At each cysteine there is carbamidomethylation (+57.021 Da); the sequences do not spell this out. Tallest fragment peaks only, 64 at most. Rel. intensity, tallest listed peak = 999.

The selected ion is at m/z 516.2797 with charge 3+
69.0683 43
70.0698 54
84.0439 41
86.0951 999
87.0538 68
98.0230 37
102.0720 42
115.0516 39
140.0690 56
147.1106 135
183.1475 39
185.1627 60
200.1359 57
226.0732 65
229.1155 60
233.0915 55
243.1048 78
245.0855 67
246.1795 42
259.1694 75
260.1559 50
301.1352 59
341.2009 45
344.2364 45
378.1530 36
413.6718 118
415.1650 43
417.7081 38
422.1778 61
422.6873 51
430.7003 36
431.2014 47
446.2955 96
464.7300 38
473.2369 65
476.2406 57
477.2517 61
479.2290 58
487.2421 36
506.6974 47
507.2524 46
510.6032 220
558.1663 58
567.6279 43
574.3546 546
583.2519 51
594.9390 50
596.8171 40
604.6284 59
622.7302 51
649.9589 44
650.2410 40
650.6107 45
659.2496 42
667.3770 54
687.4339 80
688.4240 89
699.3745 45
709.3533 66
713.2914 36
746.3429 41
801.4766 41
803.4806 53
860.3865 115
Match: IENFNQNIGALSVK [confident, 98%]
Modified residues: none
Formula: C68H111N19O22
Monoisotopic mass: 1545.8151 Da
Protein match: NADP-dependent oxidoreductase domain-containing protein (L484_016650, W9RXE3)
Position in protein: 166-179
Identified fragments: {"y1": 147.1106, "y2": 246.1795, "y4": 446.2955, "y5(2+)": 259.1694, "y6": 574.3546, "y7": 687.4339, "y8": 801.4766, "b6": 746.3429, "b7": 860.3865, "parent-17(3+)": 510.6032, "E-18 immonium": 84.0439, "L/I immonium": 86.0951, "N immonium": 87.0538}

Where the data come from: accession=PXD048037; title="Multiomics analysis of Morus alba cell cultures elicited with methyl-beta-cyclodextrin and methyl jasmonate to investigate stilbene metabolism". Organism of origin: Morus alba. Sample details: material: suspension culture cells; extract: total protein, phenol extraction, tryptic digest. Digestion enzyme: trypsin. Instrument = 6550 iFunnel Q-TOF LC/MS; fragmentation = CID.